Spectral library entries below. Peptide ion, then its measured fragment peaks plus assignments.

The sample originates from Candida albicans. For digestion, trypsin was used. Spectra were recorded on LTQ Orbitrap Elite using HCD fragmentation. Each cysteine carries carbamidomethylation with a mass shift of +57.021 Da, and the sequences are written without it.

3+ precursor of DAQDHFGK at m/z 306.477
#1 110.072 = 100 <imm H>
#2 129.103 = 97 <y1-H2O>
#3 159.077 = 87 <a2>
#4 204.135 = 69 <y2>
#5 364.127 = 64
#6 120.082 = 50 <imm F>
#7 351.205 = 48 <y3>
#8 357.666 = 48 <y6-NH3^2>
#9 147.114 = 48 <y1>
#10 130.087 = 45 <y1-NH3>
#11 124.040 = 44
#12 336.132 = 30
#13 253.094 = 29 <internal DH>
#14 141.067 = 26
#15 186.125 = 17 <y2-H2O>
#16 483.203 = 17
#17 244.636 = 16 <y4^2>
#18 115.088 = 15
#19 285.135 = 15 <internal HF>
#20 169.062 = 14 <b2-H2O>
#21 271.463 = 13
#22 511.198 = 13
#23 101.072 = 12 <imm Q>
#24 261.157 = 12
#25 357.174 = 12 <y6-H2O^2>
#26 238.779 = 11
#27 568.218 = 11
#28 363.143 = 11
#29 302.150 = 11 <y5^2>
#30 225.100 = 11 <internal DH-CO>
#31 587.336 = 10
#32 603.295 = 10 <y5>
#33 175.121 = 9
#34 113.072 = 9
#35 187.073 = 9 <b2>
#36 114.056 = 9
#37 400.166 = 9 <internal DHF>
#38 346.115 = 9
#39 488.263 = 9 <y4>
#40 257.141 = 8 <internal HF-CO>
Estimated probability: 0.99

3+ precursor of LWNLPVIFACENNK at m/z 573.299
#1 120.082 = 100 <imm F>
#2 129.103 = 29 <y1-H2O>
#3 414.216 = 26 <b3>
#4 228.136 = 21 <internal NL>
#5 882.383 = 17 <y7>
#6 735.312 = 16 <y6>
#7 664.276 = 16 <y5>
#8 530.333 = 16
#9 200.140 = 15 <internal NL-CO>
#10 300.173 = 14 <b2>
#11 527.301 = 13 <b4>
#12 141.103 = 12
#13 136.077 = 11
#14 197.130 = 10 <internal PV>
#15 147.114 = 10 <y1>
#16 218.151 = 9
#17 169.135 = 8 <internal PV-CO>
#18 601.373 = 8
#19 159.093 = 8 <imm W>
#20 723.425 = 7 <b6>
#21 375.200 = 7 <y3>
#22 702.420 = 7
#23 384.228 = 7
#24 191.119 = 7
#25 261.159 = 6 <y2>
#26 175.120 = 6
#27 145.098 = 6
#28 102.056 = 6 <imm E>
#29 310.214 = 6 <internal LPV>
#30 110.072 = 6
#31 133.044 = 6 <imm C(cam)>
#32 271.142 = 6
#33 504.243 = 6 <y4>
#34 272.177 = 6 <a2>
#35 226.120 = 6
#36 101.072 = 5
#37 157.098 = 5
#38 301.129 = 5 <internal WN>
#39 200.104 = 5
#40 130.087 = 5 <y1-NH3>
Estimated probability: 0.99

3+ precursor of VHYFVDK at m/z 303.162
#1 120.082 = 100 <imm F>
#2 237.136 = 97 <b2>
#3 400.200 = 77 <b3>
#4 262.141 = 58 <y2>
#5 129.103 = 56 <y1-H2O>
#6 147.113 = 55 <y1>
#7 130.087 = 53 <y1-NH3>
#8 110.072 = 42 <imm H>
#9 136.076 = 40 <imm Y>
#10 166.062 = 25
#11 220.109 = 21
#12 301.131 = 17 <internal HY>
#13 260.140 = 15
#14 361.210 = 13 <y3>
#15 245.113 = 11 <y2-NH3>
#16 339.182 = 11
#17 226.120 = 10
#18 209.141 = 10 <a2>
#19 209.093 = 9
#20 273.136 = 9 <internal HY-CO>
#21 244.130 = 9 <y2-H2O>
#22 430.189 = 8
#23 175.120 = 7
#24 476.195 = 7
#25 420.205 = 7
#26 382.189 = 6 <b3-H2O>
#27 103.055 = 6
#28 547.268 = 5 <b4>
#29 283.145 = 5
#30 187.145 = 5
#31 187.109 = 5
#32 305.157 = 4
#33 227.104 = 4
#34 329.125 = 4
#35 519.275 = 4 <a4>
#36 101.108 = 4 <imm K>
#37 157.098 = 4
#38 138.067 = 4
#39 470.250 = 4
#40 448.199 = 4 <internal HYF>
Estimated probability: 0.99